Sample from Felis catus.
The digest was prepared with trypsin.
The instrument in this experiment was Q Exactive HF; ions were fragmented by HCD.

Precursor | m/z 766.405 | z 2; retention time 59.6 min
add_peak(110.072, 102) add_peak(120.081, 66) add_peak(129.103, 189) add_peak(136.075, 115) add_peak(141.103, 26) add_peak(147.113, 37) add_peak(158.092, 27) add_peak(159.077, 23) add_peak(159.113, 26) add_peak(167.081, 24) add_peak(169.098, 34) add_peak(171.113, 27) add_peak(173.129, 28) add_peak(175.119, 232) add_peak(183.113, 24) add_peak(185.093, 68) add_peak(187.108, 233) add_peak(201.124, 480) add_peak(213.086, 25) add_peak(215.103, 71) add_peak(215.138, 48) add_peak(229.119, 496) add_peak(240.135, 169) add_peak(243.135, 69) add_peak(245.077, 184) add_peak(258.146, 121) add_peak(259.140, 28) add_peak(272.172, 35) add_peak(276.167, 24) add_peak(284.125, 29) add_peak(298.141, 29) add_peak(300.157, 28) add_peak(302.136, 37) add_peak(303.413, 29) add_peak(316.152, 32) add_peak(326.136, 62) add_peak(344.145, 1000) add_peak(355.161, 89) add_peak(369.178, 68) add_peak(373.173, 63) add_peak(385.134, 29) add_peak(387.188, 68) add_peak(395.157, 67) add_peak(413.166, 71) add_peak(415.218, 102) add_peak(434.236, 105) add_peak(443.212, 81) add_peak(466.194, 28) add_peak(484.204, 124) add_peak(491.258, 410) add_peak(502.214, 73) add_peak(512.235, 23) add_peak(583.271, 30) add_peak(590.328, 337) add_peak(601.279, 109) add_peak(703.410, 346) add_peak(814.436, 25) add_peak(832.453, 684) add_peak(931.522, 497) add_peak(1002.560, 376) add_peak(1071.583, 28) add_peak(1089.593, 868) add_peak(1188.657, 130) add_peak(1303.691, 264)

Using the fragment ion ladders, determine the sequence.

The precursor m/z of 766.405 at charge 2+ translates to a neutral mass of 1530.795 Da.

The y ions, taken from the C-terminus, build up from water plus a proton (19.018):
y1 175.119: +156.101 = R
y2 276.167: +101.048 = T
y4 434.236: +158.069 = possibly A + S, or G + T
y5 491.258: +57.022 = G
y6 590.328: +99.070 = V
y7 703.410: +113.082 = L/I
y8 832.453: +129.043 = E
y9 931.522: +99.069 = V
y10 1002.560: +71.038 = A
y11 1089.593: +87.033 = S
y12 1188.657: +99.064 = V
y13 1303.691: +115.034 = D
Intact peptide (MH+) less the final y ion: 228.11 = possibly D + L/I, or E + V, or M + P

b ladder, read from the N-terminal end, beginning with a proton (1.007):
b2 229.119: +228.112 = possibly D + L/I, or E + V, or M + P
b3 344.145: +115.026 = D
b4 443.212: +99.067 = V
b6 601.279: +158.067 = possibly A + S, or G + T

Putting the steps together: (228.112 Da)DVSAVELVG(158.069 Da)TR. This is not a full sequence. L = Leu or Ile.

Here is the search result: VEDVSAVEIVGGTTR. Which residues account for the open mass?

VE weighs 228.111, for the gap of 228.112.
GT weighs 158.069, for the gap of 158.069.
Whole peptide: calculated 1530.789 Da, measured 1530.795.

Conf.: confident
Interpreted peaks: 158.092 y1-NH3 | 159.077 internal SA | 159.113 internal VS-CO | 169.098 internal VS-H2O | 171.113 internal AV | 175.119 y1 | 187.108 internal VS | 201.124 a2 | 215.103 internal DV | 215.138 internal EI-CO | 229.119 b2 | 240.135 internal VSA-H2O | 243.135 internal EI | 245.077 internal ED | 258.146 internal VSA | 259.140 y2-NH3 | 276.167 y2 | 284.125 internal DVS-H2O | 300.157 internal AVE | 302.136 internal DVS | 316.152 a3 | 326.136 b3-H2O | 344.145 b3 | 373.173 internal DVSA | 387.188 internal SAVE | 415.218 a4 | 434.236 y4 | 443.212 b4 | 491.258 y5 | 512.235 b5-H2O | 583.271 b6-H2O | 590.328 y6 | 601.279 b6 | 703.410 y7 | 814.436 y8-H2O | 832.453 y8 | 931.522 y9 | 1002.560 y10 | 1071.583 y11-H2O | 1089.593 y11 | 1188.657 y12 | 1303.691 y13